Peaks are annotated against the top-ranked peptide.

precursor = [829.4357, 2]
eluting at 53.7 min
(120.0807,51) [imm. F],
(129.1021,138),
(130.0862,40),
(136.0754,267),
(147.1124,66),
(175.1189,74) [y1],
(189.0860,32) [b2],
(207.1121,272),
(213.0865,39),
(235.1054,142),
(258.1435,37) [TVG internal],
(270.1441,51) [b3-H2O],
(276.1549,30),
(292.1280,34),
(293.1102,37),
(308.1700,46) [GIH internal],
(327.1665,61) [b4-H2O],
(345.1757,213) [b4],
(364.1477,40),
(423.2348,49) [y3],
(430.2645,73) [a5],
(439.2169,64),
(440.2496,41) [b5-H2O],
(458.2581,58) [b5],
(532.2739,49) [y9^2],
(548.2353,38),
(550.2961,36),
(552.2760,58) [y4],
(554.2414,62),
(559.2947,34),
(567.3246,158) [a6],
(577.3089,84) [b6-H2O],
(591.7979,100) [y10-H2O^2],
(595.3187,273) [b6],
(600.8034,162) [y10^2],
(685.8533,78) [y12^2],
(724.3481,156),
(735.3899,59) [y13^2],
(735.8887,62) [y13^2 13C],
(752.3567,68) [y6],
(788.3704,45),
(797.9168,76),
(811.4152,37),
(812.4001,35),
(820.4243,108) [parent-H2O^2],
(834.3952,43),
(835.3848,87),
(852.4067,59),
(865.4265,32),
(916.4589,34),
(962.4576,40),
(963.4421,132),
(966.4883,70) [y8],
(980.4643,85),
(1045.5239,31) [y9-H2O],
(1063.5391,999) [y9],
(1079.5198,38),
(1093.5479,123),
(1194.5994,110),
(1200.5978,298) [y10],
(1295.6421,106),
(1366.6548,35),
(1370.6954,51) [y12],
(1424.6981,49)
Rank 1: STVGIHPTIAEEFTR (fairly high, 90%)
Formula: C73H116N20O24 | Error: +5.9 ppm | Backbone bonds with an ion: 10 of 14 | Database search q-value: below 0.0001 | Neutral mass: 1656.857 Da

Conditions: The sample is from Nasonia vitripennis. Proteolysis: trypsin. The mass spectrometer was Q Exactive HF.